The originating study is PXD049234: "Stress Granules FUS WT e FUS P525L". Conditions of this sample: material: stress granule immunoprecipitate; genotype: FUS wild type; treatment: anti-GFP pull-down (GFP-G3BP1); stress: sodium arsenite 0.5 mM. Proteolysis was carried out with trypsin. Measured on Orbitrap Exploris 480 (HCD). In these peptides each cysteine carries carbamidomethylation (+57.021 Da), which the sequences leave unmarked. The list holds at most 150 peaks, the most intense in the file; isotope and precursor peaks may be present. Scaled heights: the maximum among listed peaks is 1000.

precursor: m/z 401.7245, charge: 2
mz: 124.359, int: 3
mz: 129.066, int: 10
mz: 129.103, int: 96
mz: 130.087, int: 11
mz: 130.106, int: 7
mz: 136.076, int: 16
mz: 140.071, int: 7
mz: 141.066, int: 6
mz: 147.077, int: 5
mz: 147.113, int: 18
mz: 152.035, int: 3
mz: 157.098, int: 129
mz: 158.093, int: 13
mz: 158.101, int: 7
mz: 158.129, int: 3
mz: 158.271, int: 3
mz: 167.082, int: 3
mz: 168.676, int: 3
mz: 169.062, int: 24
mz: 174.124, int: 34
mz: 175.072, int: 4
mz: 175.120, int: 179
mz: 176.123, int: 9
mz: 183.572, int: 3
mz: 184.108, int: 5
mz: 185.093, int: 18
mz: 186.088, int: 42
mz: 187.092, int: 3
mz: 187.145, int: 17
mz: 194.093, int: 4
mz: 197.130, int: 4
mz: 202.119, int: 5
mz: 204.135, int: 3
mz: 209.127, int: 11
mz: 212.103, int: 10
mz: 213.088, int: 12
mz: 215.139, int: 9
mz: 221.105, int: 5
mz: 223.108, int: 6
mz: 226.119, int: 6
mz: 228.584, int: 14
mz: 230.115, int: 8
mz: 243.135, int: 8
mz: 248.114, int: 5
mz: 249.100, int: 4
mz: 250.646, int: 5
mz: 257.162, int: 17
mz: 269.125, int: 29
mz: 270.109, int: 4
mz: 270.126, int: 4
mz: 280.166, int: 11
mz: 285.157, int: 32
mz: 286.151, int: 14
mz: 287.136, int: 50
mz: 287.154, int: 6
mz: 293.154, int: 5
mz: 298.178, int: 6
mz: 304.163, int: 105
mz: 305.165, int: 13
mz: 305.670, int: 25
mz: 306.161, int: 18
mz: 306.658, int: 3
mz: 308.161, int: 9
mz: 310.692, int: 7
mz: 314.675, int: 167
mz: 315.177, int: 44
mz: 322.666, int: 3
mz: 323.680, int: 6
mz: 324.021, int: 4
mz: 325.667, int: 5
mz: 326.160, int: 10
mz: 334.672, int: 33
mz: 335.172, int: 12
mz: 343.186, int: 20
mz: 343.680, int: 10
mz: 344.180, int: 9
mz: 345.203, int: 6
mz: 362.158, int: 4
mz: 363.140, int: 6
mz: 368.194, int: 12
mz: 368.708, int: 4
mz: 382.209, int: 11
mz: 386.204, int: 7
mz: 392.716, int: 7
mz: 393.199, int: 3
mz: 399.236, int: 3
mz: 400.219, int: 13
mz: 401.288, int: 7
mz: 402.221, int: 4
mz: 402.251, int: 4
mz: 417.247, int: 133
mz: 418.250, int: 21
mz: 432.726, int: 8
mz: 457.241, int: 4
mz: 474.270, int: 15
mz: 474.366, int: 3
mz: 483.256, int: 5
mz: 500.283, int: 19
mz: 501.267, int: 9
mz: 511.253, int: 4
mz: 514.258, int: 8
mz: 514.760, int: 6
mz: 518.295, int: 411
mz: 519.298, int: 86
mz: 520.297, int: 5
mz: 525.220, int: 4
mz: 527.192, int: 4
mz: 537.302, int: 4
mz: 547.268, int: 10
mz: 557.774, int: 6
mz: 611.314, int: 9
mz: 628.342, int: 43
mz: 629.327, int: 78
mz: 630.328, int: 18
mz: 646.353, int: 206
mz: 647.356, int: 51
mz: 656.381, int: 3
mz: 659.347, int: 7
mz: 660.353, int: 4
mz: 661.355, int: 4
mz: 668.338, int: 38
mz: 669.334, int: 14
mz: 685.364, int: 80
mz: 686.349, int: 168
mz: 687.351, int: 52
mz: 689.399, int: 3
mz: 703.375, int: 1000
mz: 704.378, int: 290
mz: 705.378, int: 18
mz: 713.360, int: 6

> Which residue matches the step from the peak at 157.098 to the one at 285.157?
Peak-to-peak difference 128.059; matches glutamine (Q), residue mass 128.059.

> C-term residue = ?
R (arginine).

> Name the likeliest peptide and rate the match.
  VGQTIER: 99%

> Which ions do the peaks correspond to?
129.10 a2
130.11 a2 isotope
157.10 b2
158.09 y1-NH3
158.10 b2 isotope
175.12 y1
176.12 y1 isotope
186.09 int. GQ
187.09 int. GQ isotope
187.15 int. TI-CO
197.13 int. TI-H2O
202.12 int. QT-CO
212.10 int. QT-H2O
215.14 int. TI
230.12 int. QT
243.14 int. IE
250.65 y4-H2O++
257.16 a3
285.16 b3
286.15 y2-H2O
287.14 y2-NH3
287.15 y2-H2O isotope
304.16 y2
305.17 y2 isotope
314.68 y5-H2O++
315.18 y5-H2O++ isotope
323.68 y5++
343.19 y6-H2O++
343.68 y6-NH3++
344.18 int. TIE
368.19 b4-H2O
386.20 b4
399.24 y3-H2O
400.22 int. GQTI
417.25 y3
418.25 y3 isotope
500.28 y4-H2O
501.27 y4-NH3
518.30 y4
519.30 y4 isotope
520.30 y4 2nd isotope
629.33 y5-NH3
630.33 y5-NH3 isotope
646.35 y5
647.36 y5 isotope
685.36 y6-H2O
686.35 y6-NH3
687.35 y6-NH3 isotope
703.38 y6
704.38 y6 isotope
705.38 y6 2nd isotope

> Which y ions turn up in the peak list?
y1, y2, y3, y4, y5 and y6.